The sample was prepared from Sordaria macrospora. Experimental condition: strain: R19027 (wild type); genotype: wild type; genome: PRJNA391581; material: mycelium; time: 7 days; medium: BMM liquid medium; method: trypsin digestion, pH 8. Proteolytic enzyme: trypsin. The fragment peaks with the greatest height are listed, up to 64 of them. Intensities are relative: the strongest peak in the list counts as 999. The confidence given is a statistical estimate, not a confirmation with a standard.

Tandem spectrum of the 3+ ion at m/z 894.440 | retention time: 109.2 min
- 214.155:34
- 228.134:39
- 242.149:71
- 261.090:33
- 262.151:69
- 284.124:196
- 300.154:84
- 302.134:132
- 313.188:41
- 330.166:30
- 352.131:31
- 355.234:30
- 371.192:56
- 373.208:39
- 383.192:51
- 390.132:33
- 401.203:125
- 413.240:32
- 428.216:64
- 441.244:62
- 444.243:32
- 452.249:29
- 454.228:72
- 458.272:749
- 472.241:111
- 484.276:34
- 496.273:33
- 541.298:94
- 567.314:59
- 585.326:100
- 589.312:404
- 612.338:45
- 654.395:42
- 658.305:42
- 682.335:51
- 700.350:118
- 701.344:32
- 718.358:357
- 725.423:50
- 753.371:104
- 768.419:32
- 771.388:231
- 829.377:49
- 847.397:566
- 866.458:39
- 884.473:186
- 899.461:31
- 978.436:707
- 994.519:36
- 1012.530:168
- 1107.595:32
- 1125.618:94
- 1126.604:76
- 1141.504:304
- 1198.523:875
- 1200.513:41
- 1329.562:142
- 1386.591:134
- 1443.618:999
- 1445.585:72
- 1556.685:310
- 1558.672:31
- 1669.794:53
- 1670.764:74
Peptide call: ATEVALDAIQILGGMGYMEEMPVSR - almost certain
Modifications: none
Formula: C115H189N29O38S3
Monoisotopic mass: 2680.2910 Da
Explained intensity: 91%
Cleavages seen: 20 of 24
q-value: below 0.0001
From protein: Isovaleryl-CoA dehydrogenase (SMACR_05027, A0A8S9A244)
Location: 413-437
Species: Sordaria macrospora
Residues the ladder does not order: A1-E3, P22-V23, S24-R25
Fragment assignments:
262.151,y2 +SR
458.272,y4 +PV
589.312,y5 +M
718.358,y6 +E
847.397,y7 +E
978.436,y8 +M
1141.504,y9 +Y
1198.523,y10 +G
1329.562,y11 +M
1386.591,y12 +G
1443.618,y13 +G
1556.685,y14 +L
302.134,b3 +ATE
401.203,b4 +V
472.241,b5 +A
585.326,b6 +L
700.350,b7 +D
771.388,b8 +A
884.473,b9 +I
1012.530,b10 +Q
1125.618,b11 +I
441.244,y4-NH3
284.124,b3-H2O
383.192,b4-H2O
454.228,b5-H2O
567.314,b6-H2O
682.335,b7-H2O
753.371,b8-H2O
866.458,b9-H2O
994.519,b10-H2O
1107.595,b11-H2O
373.208,a4
444.243,a5
214.155,int(IQ-CO)
228.134,int(LGG)
242.149,int(IQ)
261.090,int(ME)
300.154,int(EVA)
313.188,int(AIQ)
330.166,int(TEV)
352.131,int(MGY)
355.234,int(IQI)
371.192,int(ALDA)
390.132,int(MEE)
413.240,int(EVAL)
428.216,int(DAIQ)